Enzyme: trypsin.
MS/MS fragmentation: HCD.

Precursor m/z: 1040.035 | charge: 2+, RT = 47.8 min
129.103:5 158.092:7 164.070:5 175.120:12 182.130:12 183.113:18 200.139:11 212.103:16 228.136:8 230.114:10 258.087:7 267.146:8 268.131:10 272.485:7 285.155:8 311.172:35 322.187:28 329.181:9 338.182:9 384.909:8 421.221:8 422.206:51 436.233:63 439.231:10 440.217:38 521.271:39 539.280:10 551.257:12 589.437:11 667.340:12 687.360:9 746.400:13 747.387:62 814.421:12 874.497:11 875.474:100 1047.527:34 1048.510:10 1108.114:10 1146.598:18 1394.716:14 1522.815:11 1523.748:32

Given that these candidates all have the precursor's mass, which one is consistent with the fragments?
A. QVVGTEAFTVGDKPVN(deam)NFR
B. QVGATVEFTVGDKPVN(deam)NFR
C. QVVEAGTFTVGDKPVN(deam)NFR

QVGATVEFTVGDKPVN(deam)NFR, choice B.

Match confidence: 98%
Peak assignments: 175.120 [y1], 322.187 [y2], 436.233 [y3], 551.257 [y4], 747.387 [y6], 875.474 [y7], 1047.527 [y9], 1146.598 [y10], 1394.716 [y12], 1523.748 [y13], 228.136 [b2], 285.155 [b3], 158.092 [y1-17], 267.146 [b3-18], 268.131 [b3-17], 338.182 [b4-18], 439.231 [b5-18], 440.217 [b5-17], 539.280 [b6-17], 667.340 [b7-18], 814.421 [b8-18], 200.139 [a2], 212.103 [internal GAT-18], 230.114 [internal GAT], 329.181 [internal VGAT]